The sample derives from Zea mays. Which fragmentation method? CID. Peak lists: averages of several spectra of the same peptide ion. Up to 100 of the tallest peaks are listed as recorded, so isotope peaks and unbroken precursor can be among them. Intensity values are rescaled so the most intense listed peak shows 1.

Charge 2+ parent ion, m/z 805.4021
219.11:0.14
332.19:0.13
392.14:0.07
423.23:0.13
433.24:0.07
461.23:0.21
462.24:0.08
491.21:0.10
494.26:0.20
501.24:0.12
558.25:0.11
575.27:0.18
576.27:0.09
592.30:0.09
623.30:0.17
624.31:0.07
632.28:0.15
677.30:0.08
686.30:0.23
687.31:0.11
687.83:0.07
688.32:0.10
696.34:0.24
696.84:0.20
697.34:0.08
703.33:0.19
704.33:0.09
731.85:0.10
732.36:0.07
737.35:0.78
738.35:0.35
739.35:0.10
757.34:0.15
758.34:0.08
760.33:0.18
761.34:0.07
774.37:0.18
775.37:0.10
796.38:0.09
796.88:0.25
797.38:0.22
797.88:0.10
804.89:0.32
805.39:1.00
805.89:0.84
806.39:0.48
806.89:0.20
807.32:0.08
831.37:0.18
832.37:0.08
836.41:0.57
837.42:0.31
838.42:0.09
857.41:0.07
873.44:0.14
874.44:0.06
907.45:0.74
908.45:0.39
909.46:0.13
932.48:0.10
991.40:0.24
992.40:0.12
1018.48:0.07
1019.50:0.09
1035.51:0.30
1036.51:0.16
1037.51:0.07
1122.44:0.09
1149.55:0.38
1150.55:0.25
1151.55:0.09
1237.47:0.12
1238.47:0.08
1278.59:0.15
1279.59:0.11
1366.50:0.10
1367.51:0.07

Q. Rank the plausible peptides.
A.
1. FALENQAVNEATFR 0.99

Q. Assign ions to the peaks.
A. 805.39 (precursor 2+) | 805.89 (precursor 2+ isotope) | 737.35 (y6) | 907.45 (y8) | 836.41 (y7) | 806.39 (precursor 2+ 2nd isotope) | 908.45 (y8 isotope) | 1149.55 (y10) | 738.35 (y6 isotope) | 837.42 (y7 isotope) | 1035.51 (y9) | 1150.55 (y10 isotope) | 796.88 (precursor-NH3 2+) | 696.34 (y12 2+) | 686.30 (b6-NH3) | 797.38 (precursor-NH3 2+ isotope) | 461.23 (b4) | 806.89 (precursor 2+ 3rd isotope) | 696.84 (y12 2+ isotope) | 494.26 (y4) | 703.33 (b6) | 774.37 (b7) | 575.27 (b5) | 623.30 (y5) | 1036.51 (y9 isotope) | 757.34 (b7-NH3) | 1278.59 (y11) | 873.44 (b8) | 219.11 (b2) | 332.19 (b3) | 423.23 (y3) | 909.46 (y8 2nd isotope) | 1279.59 (y11 isotope) | 558.25 (b5-NH3) | 687.31 (b6-NH3 isotope) | 731.85 (y13 2+) | 739.35 (y6 2nd isotope) | 797.88 (precursor-NH3 2+ 2nd isotope) | 688.32 (y12-NH3 2+ isotope) | 775.37 (b7 isotope) | 1019.50 (y9-NH3 isotope) | 838.42 (y7 2nd isotope) | 576.27 (b5 isotope) | 796.38 (precursor-H2O 2+) | 704.33 (b6 isotope) | 1151.55 (y10 2nd isotope) | 462.24 (b4 isotope) | 697.34 (y12 2+ 2nd isotope) | 758.34 (b7-NH3 isotope) | 732.36 (y13 2+ isotope) | 687.83 (y12-NH3 2+) | 1018.48 (y9-NH3) | 624.31 (y5 isotope) | 1037.51 (y9 2nd isotope) | 433.24 (a4) | 874.44 (b8 isotope)

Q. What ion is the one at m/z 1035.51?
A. Ion: y9. m/z: 1035.51. Corresponds to the last 9 residues (QAVNEATFR), charge 1+.